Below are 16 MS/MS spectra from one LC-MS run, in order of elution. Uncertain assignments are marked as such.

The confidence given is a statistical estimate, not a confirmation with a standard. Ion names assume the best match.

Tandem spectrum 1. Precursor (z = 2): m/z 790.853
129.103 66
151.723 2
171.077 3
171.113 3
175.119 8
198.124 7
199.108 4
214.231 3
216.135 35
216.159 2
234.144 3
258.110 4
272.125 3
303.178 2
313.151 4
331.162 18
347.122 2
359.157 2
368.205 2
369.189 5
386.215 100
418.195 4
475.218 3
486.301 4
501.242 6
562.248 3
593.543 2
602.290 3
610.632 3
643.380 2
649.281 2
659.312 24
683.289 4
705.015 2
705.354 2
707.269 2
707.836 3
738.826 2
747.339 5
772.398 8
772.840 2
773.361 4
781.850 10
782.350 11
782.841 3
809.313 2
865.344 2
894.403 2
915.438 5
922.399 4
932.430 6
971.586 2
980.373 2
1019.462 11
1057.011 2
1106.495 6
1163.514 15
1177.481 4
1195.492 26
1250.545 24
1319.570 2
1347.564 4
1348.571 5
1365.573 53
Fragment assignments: 171.11 internal IG, 175.12 y1, 198.12 b2-H2O, 199.11 b2-NH3, 216.14 b2, 313.15 b3-H2O, 331.16 b3, 347.12 internal N[Deamidated]SGS, 368.21 y3-H2O, 369.19 y3-NH3, 386.22 y3, 418.20 b4, 475.22 b5, 501.24 y4, 562.25 b6, 602.29 y5, 649.28 b7, 659.31 y6, 683.29 y13++, 738.83 y14-NH3++, 747.34 y14++, 772.40 y7, 781.85 precursor-H2O++, 782.35 precursor-H2O++ iso1, 809.31 b8, 894.40 a9, 922.40 b9, 932.43 y8, 1019.46 y9, 1106.50 y10, 1163.51 y11, 1177.48 b12-H2O, 1195.49 b12, 1250.55 y12, 1347.56 y13-H2O, 1348.57 y13-H2O iso1, 1365.57 y13
Peptide candidates:
* SKN[Deamidated]SGSSC[Carbamidomethyl]IGTDPNR (99%)
Modifications: deamidation on N3 and carbamidomethylation on C8 | Bonds covered: 13 of 14 | Source protein: Carboxypeptidase B (cpb1, F1QJN9) | Organism: Danio rerio | Precursor neutral mass: 1579.691 Da

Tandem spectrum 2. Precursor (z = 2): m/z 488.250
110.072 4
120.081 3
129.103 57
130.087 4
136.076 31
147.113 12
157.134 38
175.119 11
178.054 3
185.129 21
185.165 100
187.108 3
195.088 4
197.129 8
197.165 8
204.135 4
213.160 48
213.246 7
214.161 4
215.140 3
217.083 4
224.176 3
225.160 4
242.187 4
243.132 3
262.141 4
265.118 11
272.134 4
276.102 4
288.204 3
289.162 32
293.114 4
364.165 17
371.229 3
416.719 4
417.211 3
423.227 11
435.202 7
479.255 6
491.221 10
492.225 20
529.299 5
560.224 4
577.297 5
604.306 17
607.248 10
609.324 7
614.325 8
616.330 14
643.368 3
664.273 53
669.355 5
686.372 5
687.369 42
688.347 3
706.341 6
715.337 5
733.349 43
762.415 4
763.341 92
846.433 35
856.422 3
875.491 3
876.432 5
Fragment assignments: 129.10 y1-H2O, 130.09 y1-NH3, 147.11 y1, 185.17 a2, 187.11 y2-NH3, 204.14 y2, 213.16 b2, 364.17 y3, 435.20 y4, 492.23 y5, 607.25 y6, 664.27 y7, 763.34 y8, 876.43 y9
Peptide candidates:
* VIVGDGAC[Carbamidomethyl]GK (99%)
Modifications: carbamidomethylation on C8 | Bonds covered: 9 of 9 | Precursor neutral mass: 974.485 Da | Specificity: one end was not made by the enzyme

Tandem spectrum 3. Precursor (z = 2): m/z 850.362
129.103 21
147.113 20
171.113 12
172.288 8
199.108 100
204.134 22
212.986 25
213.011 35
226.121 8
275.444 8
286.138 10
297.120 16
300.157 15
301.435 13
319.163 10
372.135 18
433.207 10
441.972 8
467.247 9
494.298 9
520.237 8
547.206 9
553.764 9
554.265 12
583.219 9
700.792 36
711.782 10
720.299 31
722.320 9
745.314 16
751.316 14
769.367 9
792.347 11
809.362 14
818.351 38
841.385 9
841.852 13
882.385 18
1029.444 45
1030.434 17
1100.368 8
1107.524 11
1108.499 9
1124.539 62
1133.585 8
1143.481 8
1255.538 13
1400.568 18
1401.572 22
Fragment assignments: 129.10 y1-H2O, 147.11 y1, 171.11 a2, 199.11 b2, 204.13 y2, 300.16 b3, 319.16 y3, 372.14 internal PC[Carbamidomethyl]N, 433.21 y4, 700.79 y12++, 751.32 y13++, 818.35 y7, 841.85 precursor-NH3++, 882.39 b8, 1029.44 y9, 1143.48 y10, 1400.57 y12, 1401.57 y12 iso1
Peptide candidates:
* TPTPC[Carbamidomethyl]NPNPC[Carbamidomethyl]QNN[Deamidated]GK (99%)
Modifications: carbamidomethylation on C5, carbamidomethylation on C10 and deamidation on N13 | Bonds covered: 9 of 14 | Source protein: Hyaluronan-binding protein 2-like isoform X1 (LOC141377165, A0AC58H4H8) | Organism: Danio rerio | Precursor neutral mass: 1698.709 Da

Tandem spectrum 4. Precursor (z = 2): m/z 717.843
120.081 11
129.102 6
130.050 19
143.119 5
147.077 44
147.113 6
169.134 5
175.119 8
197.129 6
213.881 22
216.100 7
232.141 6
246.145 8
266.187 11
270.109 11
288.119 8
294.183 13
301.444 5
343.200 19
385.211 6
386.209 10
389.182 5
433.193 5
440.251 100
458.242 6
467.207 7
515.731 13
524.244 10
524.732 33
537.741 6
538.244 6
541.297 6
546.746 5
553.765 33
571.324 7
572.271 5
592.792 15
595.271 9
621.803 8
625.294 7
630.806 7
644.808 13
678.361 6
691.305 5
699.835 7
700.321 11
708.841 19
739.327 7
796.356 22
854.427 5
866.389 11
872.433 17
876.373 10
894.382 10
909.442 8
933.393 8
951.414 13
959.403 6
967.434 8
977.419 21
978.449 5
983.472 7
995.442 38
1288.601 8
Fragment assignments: 120.08 imm. F, 130.05 y1-NH3, 147.08 y1, 169.13 internal PV-CO, 197.13 internal PV, 246.15 y2, 270.11 b3-H2O, 288.12 b3, 294.18 internal PPV, 343.20 y3, 433.19 internal GHHT, 440.25 y4, 537.74 b10-H2O++, 538.24 b10-H2O++ iso1, 541.30 y5, 546.75 b10++, 595.27 b11++, 644.81 b12++, 678.36 y6, 708.84 precursor-H2O++, 739.33 b7-H2O, 854.43 y8-H2O, 866.39 a8, 872.43 y8, 876.37 b8-H2O, 894.38 b8, 967.43 a9, 977.42 b9-H2O, 983.47 y9-NH3, 995.44 b9, 1288.60 b12
Peptide candidates:
* EGTFQGHHTPPVQ (99%)
Modifications: none | Bonds covered: 8 of 12 | Source protein: Cytochrome c oxidase subunit 3 (mt-co3, Q9MIY4) | Organism: Danio rerio | Precursor neutral mass: 1433.671 Da | Specificity: one end was not made by the enzyme

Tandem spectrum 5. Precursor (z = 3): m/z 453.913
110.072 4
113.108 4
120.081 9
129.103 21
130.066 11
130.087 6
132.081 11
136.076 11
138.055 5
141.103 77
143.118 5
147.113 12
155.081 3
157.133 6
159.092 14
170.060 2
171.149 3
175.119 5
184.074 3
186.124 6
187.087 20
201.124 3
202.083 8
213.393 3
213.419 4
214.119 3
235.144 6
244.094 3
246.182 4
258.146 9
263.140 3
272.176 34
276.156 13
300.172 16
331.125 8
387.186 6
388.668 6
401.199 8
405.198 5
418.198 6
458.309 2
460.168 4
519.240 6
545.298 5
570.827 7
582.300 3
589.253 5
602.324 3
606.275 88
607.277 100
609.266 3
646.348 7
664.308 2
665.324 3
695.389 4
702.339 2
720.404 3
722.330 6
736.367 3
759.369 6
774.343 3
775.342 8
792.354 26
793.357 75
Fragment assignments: -
Peptide candidates: no confident match
Precursor neutral mass: 1358.717 Da

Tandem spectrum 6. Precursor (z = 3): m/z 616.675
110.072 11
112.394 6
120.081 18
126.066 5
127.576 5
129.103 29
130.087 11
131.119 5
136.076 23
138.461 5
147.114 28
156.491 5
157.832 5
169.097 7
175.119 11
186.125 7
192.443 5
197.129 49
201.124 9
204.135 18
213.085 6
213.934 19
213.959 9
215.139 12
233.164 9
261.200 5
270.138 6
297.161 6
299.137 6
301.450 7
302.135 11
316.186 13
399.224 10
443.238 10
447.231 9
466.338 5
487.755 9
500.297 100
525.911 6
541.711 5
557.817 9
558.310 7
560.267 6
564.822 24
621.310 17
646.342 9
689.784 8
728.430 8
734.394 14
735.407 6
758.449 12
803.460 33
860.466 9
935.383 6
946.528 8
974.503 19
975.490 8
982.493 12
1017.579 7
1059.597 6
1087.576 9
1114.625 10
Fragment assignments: 110.07 imm. H, 129.10 y1-H2O, 130.09 y1-NH3, 147.11 y1, 186.13 y2-H2O, 204.14 y2, 443.24 b9-NH3++, 557.82 y12++, 621.31 b6, 734.39 b7, 758.45 y8, 860.47 y17++, 946.53 y10, 1017.58 y11, 1114.63 y12
Peptide candidates:
* GAHQNIIPASTGAAK[Carbamidomethyl]AVGK (35%)
Precursor neutral mass: 1847.003 Da

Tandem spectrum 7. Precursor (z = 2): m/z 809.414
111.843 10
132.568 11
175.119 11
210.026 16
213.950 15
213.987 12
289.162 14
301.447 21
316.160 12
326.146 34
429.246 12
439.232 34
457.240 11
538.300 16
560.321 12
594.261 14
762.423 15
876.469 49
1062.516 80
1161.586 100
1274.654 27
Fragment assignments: 175.12 y1, 289.16 y2, 326.15 b5-H2O, 429.25 a6, 439.23 b6-H2O, 457.24 b6, 538.30 b7-H2O, 560.32 y5, 1062.52 y9, 1161.59 y10, 1274.65 y11
Peptide candidates:
* AGGGTIVE[Carbamidomethyl]NTTTGINR (75%)
Precursor neutral mass: 1616.813 Da

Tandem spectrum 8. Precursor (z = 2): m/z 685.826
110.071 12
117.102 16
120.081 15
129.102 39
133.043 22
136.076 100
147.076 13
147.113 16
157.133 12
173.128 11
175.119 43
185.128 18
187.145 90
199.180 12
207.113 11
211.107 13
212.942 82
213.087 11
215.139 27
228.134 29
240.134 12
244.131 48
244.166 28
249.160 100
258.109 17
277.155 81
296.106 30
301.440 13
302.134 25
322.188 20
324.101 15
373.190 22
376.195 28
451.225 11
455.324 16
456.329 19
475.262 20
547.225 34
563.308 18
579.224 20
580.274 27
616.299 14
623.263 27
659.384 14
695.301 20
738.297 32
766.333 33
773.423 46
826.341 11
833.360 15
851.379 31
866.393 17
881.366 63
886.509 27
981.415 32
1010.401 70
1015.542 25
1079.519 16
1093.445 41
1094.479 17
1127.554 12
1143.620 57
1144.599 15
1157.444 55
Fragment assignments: 136.08 imm. Y, 147.08 y1, 244.13 y2, 249.16 a2, 277.16 b2, 616.30 y5, 866.39 y7, 981.42 y8, 1094.48 y9
Peptide candidates:
* LYIDSYEKDPQ (75%)
Precursor neutral mass: 1369.637 Da

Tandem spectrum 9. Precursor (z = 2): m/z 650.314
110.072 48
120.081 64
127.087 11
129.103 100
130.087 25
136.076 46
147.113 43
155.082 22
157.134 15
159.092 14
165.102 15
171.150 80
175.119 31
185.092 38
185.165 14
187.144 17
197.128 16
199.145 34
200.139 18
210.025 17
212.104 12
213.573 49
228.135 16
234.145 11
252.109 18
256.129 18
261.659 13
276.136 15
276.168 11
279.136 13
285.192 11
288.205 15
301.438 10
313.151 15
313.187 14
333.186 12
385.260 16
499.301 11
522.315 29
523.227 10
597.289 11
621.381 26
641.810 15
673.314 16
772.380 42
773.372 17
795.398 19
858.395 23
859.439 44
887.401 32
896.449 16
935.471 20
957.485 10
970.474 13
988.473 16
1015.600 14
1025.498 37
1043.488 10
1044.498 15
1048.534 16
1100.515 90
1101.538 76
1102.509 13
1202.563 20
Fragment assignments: 120.08 imm. F, 127.09 a2, 129.10 y1-H2O, 130.09 y1-NH3, 147.11 y1, 155.08 b2, 228.14 a3, 234.15 y2, 256.13 b3, 597.29 y5, 858.40 y7, 1044.50 y9, 1202.56 y11
Peptide candidates:
* PGTSVNFSEFSK (95%)
Modifications: none | Bonds covered: 7 of 11 | Source protein: High mobility group protein B2 (hmgb2a, A0A8M1N808) | Organism: Danio rerio | Precursor neutral mass: 1298.613 Da | Specificity: one end was not made by the enzyme

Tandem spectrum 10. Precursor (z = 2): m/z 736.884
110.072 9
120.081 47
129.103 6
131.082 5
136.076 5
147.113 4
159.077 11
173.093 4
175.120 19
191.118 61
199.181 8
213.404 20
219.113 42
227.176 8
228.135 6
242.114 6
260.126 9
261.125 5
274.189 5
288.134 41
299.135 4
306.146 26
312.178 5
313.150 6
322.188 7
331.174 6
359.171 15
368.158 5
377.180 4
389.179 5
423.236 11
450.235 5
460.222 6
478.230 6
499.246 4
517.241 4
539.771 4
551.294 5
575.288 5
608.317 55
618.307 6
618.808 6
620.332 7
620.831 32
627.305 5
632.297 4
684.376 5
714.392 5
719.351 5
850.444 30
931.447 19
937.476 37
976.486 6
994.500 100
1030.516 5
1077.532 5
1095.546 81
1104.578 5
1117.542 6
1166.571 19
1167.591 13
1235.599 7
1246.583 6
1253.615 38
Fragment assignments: 175.12 y1, 199.18 a2, 227.18 b2, 274.19 y2, 632.30 y5, 931.45 y8, 1030.52 y9, 1117.54 y10, 1246.58 y11
Peptide candidates:
* ILESVGIEADD[Carbamidomethyl]VR (15%)
* ILESVGIEAD[Carbamidomethyl]DVR (15%)
* ILESVGIE[Carbamidomethyl]ADDVR (5%)
Precursor neutral mass: 1471.753 Da

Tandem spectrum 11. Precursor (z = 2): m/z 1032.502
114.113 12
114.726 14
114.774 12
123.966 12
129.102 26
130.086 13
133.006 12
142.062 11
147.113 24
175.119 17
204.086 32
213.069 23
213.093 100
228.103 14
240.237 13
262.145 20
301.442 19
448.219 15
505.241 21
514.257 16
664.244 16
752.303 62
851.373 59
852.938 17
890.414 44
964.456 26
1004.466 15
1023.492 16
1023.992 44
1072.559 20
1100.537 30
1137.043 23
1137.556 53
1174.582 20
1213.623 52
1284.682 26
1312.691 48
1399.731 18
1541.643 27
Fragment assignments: 129.10 y1-H2O, 130.09 y1-NH3, 147.11 y1, 448.22 y3, 505.24 y4, 752.30 y6, 851.37 y7, 890.41 b8, 964.46 y8, 1023.49 precursor-H2O++, 1023.99 precursor-NH3++, 1072.56 a10, 1100.54 b10, 1174.58 y10, 1213.62 b11, 1312.69 b12, 1399.73 b13
Peptide candidates:
* RFSPNSSNPIIVSC[Carbamidomethyl]GWDK (90%)
Modifications: carbamidomethylation on C14 | Bonds covered: 8 of 17 | Source protein: Small ribosomal subunit protein RACK1 (gnb2l1, O42248) | Organism: Danio rerio | Precursor neutral mass: 2062.989 Da | Specificity: one end was not made by the enzyme

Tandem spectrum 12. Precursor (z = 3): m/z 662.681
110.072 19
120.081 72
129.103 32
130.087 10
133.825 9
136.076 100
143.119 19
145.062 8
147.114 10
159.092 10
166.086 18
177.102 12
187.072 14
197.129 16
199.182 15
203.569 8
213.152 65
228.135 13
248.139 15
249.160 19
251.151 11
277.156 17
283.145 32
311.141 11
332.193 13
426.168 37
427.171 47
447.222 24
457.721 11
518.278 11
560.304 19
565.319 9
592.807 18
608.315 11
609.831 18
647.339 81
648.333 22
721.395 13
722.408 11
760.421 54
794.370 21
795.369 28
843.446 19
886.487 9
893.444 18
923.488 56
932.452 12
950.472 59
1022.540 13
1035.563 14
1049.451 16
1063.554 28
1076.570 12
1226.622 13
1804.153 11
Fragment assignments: 110.07 imm. H, 129.10 y1-H2O, 130.09 y1-NH3, 136.08 imm. Y, 147.11 y1, 228.14 internal GGI, 249.16 internal IY-CO, 277.16 internal IY, 332.19 y3, 447.22 y4, 560.30 y5, 608.32 b6, 647.34 y6, 721.40 b7, 760.42 y7, 893.44 b9, 923.49 y8, 932.45 b10-H2O, 950.47 b10, 1035.56 a11, 1063.55 b11, 1076.57 y10-NH3, 1226.62 b12
Peptide candidates:
* IQHATGLN[Deamidated]GGIYLSIDNAK (95%)
Modifications: deamidation on N8 | Bonds covered: 11 of 18 | Source protein: Keratin 92 (krt92, A0A8M1N5Q5) | Organism: Danio rerio | Precursor neutral mass: 1985.021 Da

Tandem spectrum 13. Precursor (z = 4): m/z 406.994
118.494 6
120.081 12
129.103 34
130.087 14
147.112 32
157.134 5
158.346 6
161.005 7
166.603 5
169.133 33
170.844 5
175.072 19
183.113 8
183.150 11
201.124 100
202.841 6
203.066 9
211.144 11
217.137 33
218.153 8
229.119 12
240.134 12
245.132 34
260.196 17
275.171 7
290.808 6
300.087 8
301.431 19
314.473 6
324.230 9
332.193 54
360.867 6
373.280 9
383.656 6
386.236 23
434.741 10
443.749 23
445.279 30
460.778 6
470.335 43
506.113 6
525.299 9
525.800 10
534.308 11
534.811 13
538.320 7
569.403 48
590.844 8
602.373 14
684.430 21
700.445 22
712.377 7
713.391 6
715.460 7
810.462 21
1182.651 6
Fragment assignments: 120.08 imm. F, 129.10 y1-H2O, 130.09 y1-NH3, 147.11 y1, 166.60 y4++, 201.12 y2-NH3, 218.15 y2, 240.13 b2-H2O, 275.17 y3, 332.19 y4, 445.28 y5, 525.30 b9-H2O++, 525.80 b9-NH3++, 534.31 b9++, 534.81 b9++ iso1, 590.84 b10++
Peptide candidates:
* EKPQRPFLAILGGAK (90%)
Modifications: none | Bonds covered: 6 of 14 | Source protein: Phosphoglycerate kinase (pgk1, Q7ZV29) | Organism: Danio rerio | Precursor neutral mass: 1623.947 Da | Specificity: one end was not made by the enzyme

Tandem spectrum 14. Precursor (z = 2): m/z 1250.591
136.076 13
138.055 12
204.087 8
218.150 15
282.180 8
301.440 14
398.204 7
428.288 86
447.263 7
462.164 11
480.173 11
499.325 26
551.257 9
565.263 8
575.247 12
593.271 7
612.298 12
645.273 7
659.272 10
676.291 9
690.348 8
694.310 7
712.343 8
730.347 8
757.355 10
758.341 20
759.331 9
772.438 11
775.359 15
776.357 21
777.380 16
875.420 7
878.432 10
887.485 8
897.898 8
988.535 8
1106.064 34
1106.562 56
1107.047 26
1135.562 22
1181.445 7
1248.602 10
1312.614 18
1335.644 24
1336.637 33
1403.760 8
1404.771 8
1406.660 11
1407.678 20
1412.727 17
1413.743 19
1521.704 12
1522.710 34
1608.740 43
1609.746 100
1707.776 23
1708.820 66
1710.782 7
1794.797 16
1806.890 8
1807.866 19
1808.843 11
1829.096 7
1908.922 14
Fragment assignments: 136.08 imm. Y, 218.15 y2, 282.18 internal LAP, 428.29 y4, 462.16 b4-H2O, 480.17 b4, 499.33 y5, 575.25 b5-H2O, 676.29 b6-H2O, 694.31 b6, 772.44 y7, 775.36 b7-H2O, 776.36 b7-NH3, 875.42 b8-NH3, 1248.60 y11, 1335.64 y12, 1336.64 y12 iso1, 1521.70 y14, 1608.74 y15, 1806.89 y17
Peptide candidates:
* YDNSLTVVSN[Deamidated]ASC[Carbamidomethyl]TTNC[Carbamidomethyl]LAPLAK (85%)
* YDNSLTVVSNASC[Carbamidomethyl]TTN[Deamidated]C[Carbamidomethyl]LAPLAK (5%)
Modifications: deamidation on N10, carbamidomethylation on C13 and carbamidomethylation on C17 | Bonds covered: 10 of 22 | Source protein: Glyceraldehyde-3-phosphate dehydrogenase (gapdh, Q5XJ10) | Organism: Danio rerio | Precursor neutral mass: 2499.167 Da

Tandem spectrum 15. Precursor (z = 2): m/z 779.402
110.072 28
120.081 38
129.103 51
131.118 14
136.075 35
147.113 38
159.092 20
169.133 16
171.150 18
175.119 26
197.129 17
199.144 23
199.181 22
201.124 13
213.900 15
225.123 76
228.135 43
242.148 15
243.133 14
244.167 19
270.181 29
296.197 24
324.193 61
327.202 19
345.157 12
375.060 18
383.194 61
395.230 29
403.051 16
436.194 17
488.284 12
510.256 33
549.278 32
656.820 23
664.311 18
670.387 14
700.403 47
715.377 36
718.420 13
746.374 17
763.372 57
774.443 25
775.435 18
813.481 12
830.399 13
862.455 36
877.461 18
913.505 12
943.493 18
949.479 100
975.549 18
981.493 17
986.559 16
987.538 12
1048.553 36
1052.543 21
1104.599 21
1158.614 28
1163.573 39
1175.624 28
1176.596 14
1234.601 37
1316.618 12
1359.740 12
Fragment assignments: 175.12 y1, 197.13 a2, 225.12 b2, 296.20 a3, 324.19 b3, 383.19 internal PVAD, 395.23 b4, 436.19 y3, 510.26 b5, 549.28 y4, 664.31 y5, 763.37 y6, 862.46 y7, 949.48 y8, 1048.55 y9, 1104.60 b11-H2O, 1163.57 y10, 1234.60 y11
Peptide candidates:
* [Formyl]-VPVADVSVVDLTC[Carbamidomethyl]R (85%)
Modifications: formylation on the N-terminus and carbamidomethylation on C13 | Bonds covered: 11 of 13 | Source protein: Glyceraldehyde-3-phosphate dehydrogenase 2 (gapdh-2, Q5MJ86) | Organism: Danio rerio | Precursor neutral mass: 1556.789 Da

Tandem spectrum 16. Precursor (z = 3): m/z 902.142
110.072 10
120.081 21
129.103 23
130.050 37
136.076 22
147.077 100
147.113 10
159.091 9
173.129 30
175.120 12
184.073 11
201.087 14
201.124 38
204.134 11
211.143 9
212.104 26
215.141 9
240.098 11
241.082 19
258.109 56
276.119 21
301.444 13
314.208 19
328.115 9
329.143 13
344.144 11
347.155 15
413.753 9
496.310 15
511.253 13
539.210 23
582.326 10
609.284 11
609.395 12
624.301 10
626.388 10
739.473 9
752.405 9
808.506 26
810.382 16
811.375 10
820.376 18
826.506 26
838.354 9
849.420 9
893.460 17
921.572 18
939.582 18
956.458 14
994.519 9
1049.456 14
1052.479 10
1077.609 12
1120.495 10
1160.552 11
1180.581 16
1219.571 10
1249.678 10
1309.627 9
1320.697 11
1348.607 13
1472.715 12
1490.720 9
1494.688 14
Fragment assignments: 130.05 y1-NH3, 147.08 y1, 173.13 a2, 201.09 internal AE, 201.12 b2, 211.14 internal PL, 212.10 internal PN, 258.11 y2-H2O, 276.12 y2, 314.21 b3, 328.12 internal PDD, 329.14 y3-H2O, 347.16 y3, 496.31 b5-H2O, 511.25 internal PLAND, 539.21 internal PNPDD, 609.28 internal PDDPLA, 609.40 b6-H2O, 808.51 b8-H2O, 826.51 b8, 921.57 b9-H2O, 939.58 b9, 956.46 y9, 1494.69 y14
Peptide candidates:
* TVLLSIQALLSAPNPDDPLANDVAEQ (90%)
Modifications: none | Bonds covered: 9 of 25 | Precursor neutral mass: 2703.404 Da | Specificity: one end was not made by the enzyme

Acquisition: Biological source: Danio rerio. GI tract homogenized in 1% SDS with sonication; proteins run ~2 cm into 12% SDS-PAGE, in-gel reduction, alkylation and trypsin digestion; peptides extracted with formic acid/acetonitrile; label-free LC-MS/MS on Q Exactive HF. The sample: material: gastrointestinal tract. The protease here was trypsin. Spectra from Q Exactive HF, fragmentation method HCD.